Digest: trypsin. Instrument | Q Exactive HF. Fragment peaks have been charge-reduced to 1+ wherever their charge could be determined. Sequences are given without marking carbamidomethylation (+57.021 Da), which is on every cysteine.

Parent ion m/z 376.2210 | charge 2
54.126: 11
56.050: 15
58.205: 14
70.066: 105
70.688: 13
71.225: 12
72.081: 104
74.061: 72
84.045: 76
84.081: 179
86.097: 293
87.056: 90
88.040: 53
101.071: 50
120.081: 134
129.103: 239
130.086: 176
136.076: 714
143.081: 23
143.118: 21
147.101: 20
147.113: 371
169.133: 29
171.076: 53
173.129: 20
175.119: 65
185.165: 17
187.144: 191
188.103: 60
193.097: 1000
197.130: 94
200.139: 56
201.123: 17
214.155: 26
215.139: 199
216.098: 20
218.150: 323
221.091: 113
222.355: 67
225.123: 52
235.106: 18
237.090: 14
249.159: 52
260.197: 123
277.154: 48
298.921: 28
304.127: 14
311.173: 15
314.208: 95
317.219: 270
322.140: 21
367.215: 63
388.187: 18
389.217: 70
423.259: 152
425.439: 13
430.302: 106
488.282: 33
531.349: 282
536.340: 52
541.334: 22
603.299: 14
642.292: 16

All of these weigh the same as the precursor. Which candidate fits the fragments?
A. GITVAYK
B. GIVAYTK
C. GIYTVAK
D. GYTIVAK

GYTIVAK, candidate D. Tally of matched b and y ions: 1 for A, 1 for B, 3 for C and 7 for D.

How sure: confident
Annotated peaks:
| m/z | ion |
|---|---|
| 72.08 | V immonium |
| 74.06 | T immonium |
| 84.08 | K-NH3 immonium |
| 86.10 | L/I immonium |
| 129.10 | y1-H2O |
| 130.09 | y1-NH3 |
| 136.08 | Y immonium |
| 147.11 | y1 |
| 187.14 | internal TI-CO |
| 193.10 | a2 |
| 197.13 | internal TI-H2O |
| 200.14 | y2-H2O |
| 201.12 | y2-NH3 |
| 215.14 | internal TI |
| 218.15 | y2 |
| 221.09 | b2 |
| 304.13 | b3-H2O |
| 314.21 | internal TIV |
| 317.22 | y3 |
| 322.14 | b3 |
| 367.22 | prec-H2O++ |
| 430.30 | y4 |
| 531.35 | y5 |